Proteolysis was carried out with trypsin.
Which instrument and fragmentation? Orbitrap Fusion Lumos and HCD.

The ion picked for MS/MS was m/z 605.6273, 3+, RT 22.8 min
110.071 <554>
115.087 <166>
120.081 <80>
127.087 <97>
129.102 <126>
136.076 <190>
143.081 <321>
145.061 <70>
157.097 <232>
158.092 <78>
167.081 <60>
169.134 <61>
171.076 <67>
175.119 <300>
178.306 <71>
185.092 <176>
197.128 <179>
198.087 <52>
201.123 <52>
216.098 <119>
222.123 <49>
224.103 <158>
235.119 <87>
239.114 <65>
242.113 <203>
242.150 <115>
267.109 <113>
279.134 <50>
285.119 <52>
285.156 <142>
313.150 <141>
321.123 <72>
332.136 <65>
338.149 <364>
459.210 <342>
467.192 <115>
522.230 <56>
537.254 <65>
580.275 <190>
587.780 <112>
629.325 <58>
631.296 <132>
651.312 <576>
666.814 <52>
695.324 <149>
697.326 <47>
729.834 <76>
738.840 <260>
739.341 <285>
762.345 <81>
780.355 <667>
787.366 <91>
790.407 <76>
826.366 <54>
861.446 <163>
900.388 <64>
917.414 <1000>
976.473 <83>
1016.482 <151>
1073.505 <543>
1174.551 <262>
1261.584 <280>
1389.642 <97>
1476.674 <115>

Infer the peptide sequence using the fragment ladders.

The precursor ion (m/z 605.6273, charge 3+) has a neutral mass of 1813.860 Da.

Series: y; read from: C-terminus; start: water plus a proton (19.018):
y1 175.119: +156.101 = R
y2 338.149: +163.030 = M(+31.99)
y3 467.192: +129.043 = E
y4 580.275: +113.083 = L/I
y5 651.312: +71.037 = A
y6 780.355: +129.043 = E
y7 917.414: +137.059 = H
y8 1016.482: +99.068 = V
y9 1073.505: +57.023 = G
y10 1174.551: +101.046 = T
y11 1261.584: +87.033 = S
y? 1389.642: +128.058 = a mass that would fit Q, or A + G
y? 1476.674: +87.032 = S
Beyond the last y ion, up to the whole peptide (MH+): 338.19 = a stretch of undetermined residues

b fragments, read from the N-terminus, starting with one proton (1.007):
b2 143.081: +142.074 = a mass that would fit A + A
b3 242.150: +99.069 = V

The complement of y 1476.674 lies 97.05 from b 242.150: P

Sequence with mass gaps: [142.074]VPS[128.058]STGVHEALEM[Dioxidation]R. Any L could be I.

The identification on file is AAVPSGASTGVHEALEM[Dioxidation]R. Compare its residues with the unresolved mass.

AA weighs 142.074, for the gap of 142.074.
GA weighs 128.059, for the gap of 128.058.
Calculated mass 1813.863 Da; observed 1813.860 Da.

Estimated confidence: fairly high
Peak identities: 175.119 is y1 | 338.149 is y2 | 467.192 is y3 | 580.275 is y4 | 651.312 is y5 | 780.355 is y6 | 917.414 is y7 | 459.210 is y7²⁺ | 1016.482 is y8 | 1073.505 is y9 | 537.254 is y9²⁺ | 1174.551 is y10 | 587.780 is y10²⁺ | 1261.584 is y11 | 631.296 is y11²⁺ | 666.814 is y12²⁺ | 1389.642 is y13 | 695.324 is y13²⁺ | 1476.674 is y14 | 738.840 is y14²⁺ | 787.366 is y15²⁺ | 143.081 is b2 | 242.150 is b3 | 158.092 is y1-NH3 | 321.123 is y2-NH3 | 762.345 is y6-H2O | 900.388 is y7-NH3 | 729.834 is y14-H2O²⁺ | 115.087 is a2 | 129.102 is internal GV-CO | 145.061 is internal SG | 157.097 is internal GV | 167.081 is internal PS-H2O | 169.134 is internal VP-CO | 185.092 is internal PS | 197.128 is internal VP | 198.087 is internal SGA-H2O | 216.098 is internal SGA | 224.103 is internal PSG-H2O | 239.114 is internal HE-CO | 242.113 is internal PSG | 267.109 is internal HE | 313.150 is internal PSGA | 110.071 is imm. H | 739.341 is y14²⁺ iso1